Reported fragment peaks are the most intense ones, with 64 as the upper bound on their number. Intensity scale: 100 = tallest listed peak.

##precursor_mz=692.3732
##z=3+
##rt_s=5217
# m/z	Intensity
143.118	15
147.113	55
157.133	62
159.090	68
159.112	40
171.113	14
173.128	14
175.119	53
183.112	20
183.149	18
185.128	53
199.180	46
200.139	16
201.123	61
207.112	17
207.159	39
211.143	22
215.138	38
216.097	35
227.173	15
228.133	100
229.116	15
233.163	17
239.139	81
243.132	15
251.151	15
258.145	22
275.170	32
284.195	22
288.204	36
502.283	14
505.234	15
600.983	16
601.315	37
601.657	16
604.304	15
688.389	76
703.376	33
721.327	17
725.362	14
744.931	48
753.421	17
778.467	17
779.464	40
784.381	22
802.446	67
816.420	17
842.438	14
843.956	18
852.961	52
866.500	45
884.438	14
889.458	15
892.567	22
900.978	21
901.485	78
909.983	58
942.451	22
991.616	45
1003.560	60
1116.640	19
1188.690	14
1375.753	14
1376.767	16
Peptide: (ac)-TLNTDISTALHLLEHVQK
Estimated probability: 0.99
Not ruled out: none close
Molecular formula: C91H151N25O30 | Calculated mass: 2074.1059 Da | Error: -3.9 ppm | Bond coverage: 11 of 17 | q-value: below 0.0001 | Neutral mass: 2074.098 Da
Marked peaks: 147.113 [y1] | 239.139 [b2-H2O] | 258.145 [y2-NH3] | 275.170 [y2] | 502.283 [y8++] | 688.389 [y12++] | 744.931 [y13++] | 753.421 [y6] | 802.446 [y14++] | 842.438 [b15-H2O++] | 843.956 [y15-H2O++] | 852.961 [y15++] | 866.500 [y7] | 900.978 [b16++] | 901.485 [y16-NH3++] | 909.983 [y16++] | 942.451 [b9-NH3] | 1003.560 [y8] | 1116.640 [y9] | 1375.753 [y12] | 1376.767 [y12 13C]

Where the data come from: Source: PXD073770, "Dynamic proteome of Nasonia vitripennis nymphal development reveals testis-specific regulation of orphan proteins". Species sampled: Nasonia vitripennis. enzyme=trypsin. MS instrument: Q Exactive HF.